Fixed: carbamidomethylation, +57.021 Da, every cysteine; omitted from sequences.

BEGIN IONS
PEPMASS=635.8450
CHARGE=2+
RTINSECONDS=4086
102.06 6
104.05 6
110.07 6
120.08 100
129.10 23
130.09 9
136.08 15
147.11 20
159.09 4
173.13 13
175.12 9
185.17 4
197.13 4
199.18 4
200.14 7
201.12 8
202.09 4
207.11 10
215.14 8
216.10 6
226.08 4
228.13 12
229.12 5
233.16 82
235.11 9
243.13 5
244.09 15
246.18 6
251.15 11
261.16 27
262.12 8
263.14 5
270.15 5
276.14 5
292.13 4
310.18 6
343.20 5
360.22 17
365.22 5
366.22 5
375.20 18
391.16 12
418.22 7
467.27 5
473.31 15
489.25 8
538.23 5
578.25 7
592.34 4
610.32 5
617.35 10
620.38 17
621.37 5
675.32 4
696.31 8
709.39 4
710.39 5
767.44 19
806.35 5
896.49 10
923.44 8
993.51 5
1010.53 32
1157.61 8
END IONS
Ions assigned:
m/z 147.11: y1 +K
m/z 246.18: y2 +V
m/z 360.22: y3 +N
m/z 473.31: y4 +L
m/z 620.38: y5 +F
m/z 767.44: y6 +F
m/z 896.49: y7 +E
m/z 1010.53: y8 +N
m/z 1157.61: y9 +F
m/z 261.16: b2 +LF
m/z 375.20: b3 +N
m/z 129.10: y1-H2O
m/z 130.09: y1-NH3
m/z 343.20: y3-NH3
m/z 993.51: y8-NH3
m/z 233.16: a2
m/z 200.14: internal LN-CO
m/z 216.10: internal NE-CO
m/z 226.08: internal NE-H2O
m/z 228.13: internal LN
m/z 244.09: internal NE
m/z 262.12: internal FN
m/z 391.16: internal FNE
m/z 538.23: internal FNEF
m/z 102.06: imm. E
m/z 120.08: imm. F
Likeliest peptide: LFNEFFLNVK
Certainty: very high, 99%
Other candidates: none close
Modified residues: none
Monoisotopic mass: 1269.6758 Da
Mass error: -0.2 ppm
Bond coverage: 9 of 9
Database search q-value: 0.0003
Residues the ladder does not order: none

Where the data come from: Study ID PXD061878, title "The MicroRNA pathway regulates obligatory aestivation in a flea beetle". The sample was taken from Psylliodes chrysocephalus. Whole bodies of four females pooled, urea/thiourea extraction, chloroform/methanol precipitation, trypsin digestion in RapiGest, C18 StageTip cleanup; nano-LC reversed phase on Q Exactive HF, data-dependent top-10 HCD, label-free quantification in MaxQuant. Recorded for this sample: material: whole body, adult females (pool of 4). The proteins underwent trypsin digestion. Ion dissociation was performed by HCD.